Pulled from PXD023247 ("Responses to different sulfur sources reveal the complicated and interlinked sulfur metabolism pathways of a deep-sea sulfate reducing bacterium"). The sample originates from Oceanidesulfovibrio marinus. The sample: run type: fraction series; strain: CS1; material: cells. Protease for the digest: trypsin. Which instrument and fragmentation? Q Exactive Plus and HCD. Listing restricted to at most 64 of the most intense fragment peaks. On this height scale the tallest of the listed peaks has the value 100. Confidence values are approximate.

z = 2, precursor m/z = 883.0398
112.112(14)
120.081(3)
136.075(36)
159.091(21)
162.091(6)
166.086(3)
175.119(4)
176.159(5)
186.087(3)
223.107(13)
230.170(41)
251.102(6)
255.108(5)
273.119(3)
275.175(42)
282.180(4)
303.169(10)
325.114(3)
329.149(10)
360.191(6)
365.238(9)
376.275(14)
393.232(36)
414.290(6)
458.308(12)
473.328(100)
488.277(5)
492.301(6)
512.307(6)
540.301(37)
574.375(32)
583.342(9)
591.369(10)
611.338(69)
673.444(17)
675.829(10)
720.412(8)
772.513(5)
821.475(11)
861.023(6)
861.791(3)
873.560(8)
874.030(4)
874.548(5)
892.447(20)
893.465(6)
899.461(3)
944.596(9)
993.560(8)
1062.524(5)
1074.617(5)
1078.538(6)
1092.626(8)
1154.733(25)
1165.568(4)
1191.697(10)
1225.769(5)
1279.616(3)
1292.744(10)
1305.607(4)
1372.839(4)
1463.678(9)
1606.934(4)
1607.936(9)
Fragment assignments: y1 at 376.275, y2 at 473.328, y3 at 574.375, y4 at 673.444, y5 at 772.513, y6 at 873.560, y7 at 944.596, y9 at 1154.733, y10 at 1225.769, y11 at 1372.839, b1 at 393.232, b2 at 540.301, b3 at 611.338, b5 at 821.475, b7 at 993.560, b8 at 1092.626, b9 at 1191.697, b10 at 1292.744, b8-H2O at 1074.617, a1 at 365.238, a2 at 512.307, a3 at 583.342, prec-H2O++ at 874.030, int API at 282.180, F immonium at 120.081, Y immonium at 136.075, whole tag at 230.170
Likeliest peptide: [TMT6plex]-YFAPIATVVTPK[TMT6plex] (very high)
Modifications: a TMT 6/10/11-plex tag on the N-terminus and a TMT 6/10/11-plex tag on K12 | Calculated monoisotopic mass: 1764.0591 Da | Mass error: +3.3 ppm | Share of listed intensity explained: 64% | Bonds covered: 10 of 11 | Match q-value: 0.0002 | Order taken from the database: P4-I5